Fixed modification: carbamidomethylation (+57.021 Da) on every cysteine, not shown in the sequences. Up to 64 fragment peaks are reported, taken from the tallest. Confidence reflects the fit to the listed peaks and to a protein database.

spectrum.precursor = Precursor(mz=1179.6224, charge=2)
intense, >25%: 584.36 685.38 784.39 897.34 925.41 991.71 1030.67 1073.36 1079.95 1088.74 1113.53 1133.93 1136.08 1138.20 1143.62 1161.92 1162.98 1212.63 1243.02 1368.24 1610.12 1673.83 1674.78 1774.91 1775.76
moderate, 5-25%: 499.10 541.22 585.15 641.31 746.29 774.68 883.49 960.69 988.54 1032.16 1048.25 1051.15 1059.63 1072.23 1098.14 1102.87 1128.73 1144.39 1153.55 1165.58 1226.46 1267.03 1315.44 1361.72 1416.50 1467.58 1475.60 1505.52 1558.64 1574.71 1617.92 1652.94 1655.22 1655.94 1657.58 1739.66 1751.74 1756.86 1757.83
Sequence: AIPSIMEIYNLDDVVTPAQLR (good, 90%)
PTMs: none
Elemental formula: C105H172N26O33S
Matched intensity: 33%
Backbone bonds with an ion: 5 of 20
Precursor neutral mass: 2357.230 Da
Order not shown by the fragments: A1-L11, P17-R21
Matched peaks: 584.36 is y5; 685.38 is y6; 784.39 is y7; 883.49 is y8; 1113.53 is y10; 1475.60 is b13; 1574.71 is b14; 1673.83 is b15; 1774.91 is b16; 1756.86 is b16-18; 1757.83 is b16-17; 1674.78 is b15+i; 1775.76 is b16+i

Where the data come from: The proteins had been digested by trypsin. Precursors were fragmented using CID. Fragment m/z values are accurate only to about 0.5.